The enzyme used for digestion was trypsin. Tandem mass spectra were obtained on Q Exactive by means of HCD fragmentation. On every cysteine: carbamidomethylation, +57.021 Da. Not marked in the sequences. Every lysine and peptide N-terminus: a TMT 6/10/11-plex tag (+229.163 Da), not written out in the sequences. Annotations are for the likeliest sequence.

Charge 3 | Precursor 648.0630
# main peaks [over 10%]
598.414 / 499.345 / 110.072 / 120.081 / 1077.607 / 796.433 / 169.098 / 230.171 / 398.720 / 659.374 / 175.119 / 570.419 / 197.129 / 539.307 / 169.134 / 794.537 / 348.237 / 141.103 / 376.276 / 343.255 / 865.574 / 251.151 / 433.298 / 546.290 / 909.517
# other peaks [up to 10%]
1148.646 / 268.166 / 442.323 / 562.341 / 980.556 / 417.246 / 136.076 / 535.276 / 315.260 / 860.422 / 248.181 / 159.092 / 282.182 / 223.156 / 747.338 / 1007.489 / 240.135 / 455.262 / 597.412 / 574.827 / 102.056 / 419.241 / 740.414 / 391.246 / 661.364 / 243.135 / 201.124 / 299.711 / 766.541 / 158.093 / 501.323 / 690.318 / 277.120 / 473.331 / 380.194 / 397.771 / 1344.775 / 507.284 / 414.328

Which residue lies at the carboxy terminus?
Residue: arginine (R).

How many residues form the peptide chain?
A total of 16 residues.

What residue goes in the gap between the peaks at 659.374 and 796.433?
The two peaks differ by 137.059; this matches histidine (H), residue mass 137.059.

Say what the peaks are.
y1 = 175.119; y3 = 417.246; y4 = 546.290; y5 = 659.374; y6 = 796.433; y6^2 = 398.720; y7 = 909.517; y7^2 = 455.262; y8 = 980.556; y9 = 1077.607; y9^2 = 539.307; y10 = 1148.646; y10^2 = 574.827; y12 = 1344.775; b1 = 343.255; b2 = 442.323; b3 = 499.345; b4 = 598.414; b6 = 794.537; b7 = 865.574; y1-NH3 = 158.093; a1 = 315.260; a2 = 414.328; a4 = 570.419; a6 = 766.541; int(AP-CO) = 141.103; int(AP) = 169.098; int(VP-CO) = 169.134; int(VP) = 197.129; int(LH-CO) = 223.156; int(APA) = 240.135; int(LE) = 243.135; int(LH) = 251.151; int(PVA) = 268.166; int(PAL) = 282.182; int(HLE) = 380.194; int(PALH) = 419.241; int(PALHLE) = 661.364; E immonium = 102.056; H immonium = 110.072; intact tag = 230.171

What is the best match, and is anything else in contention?
LVGVPVAPALHLELER [near certain, 99%]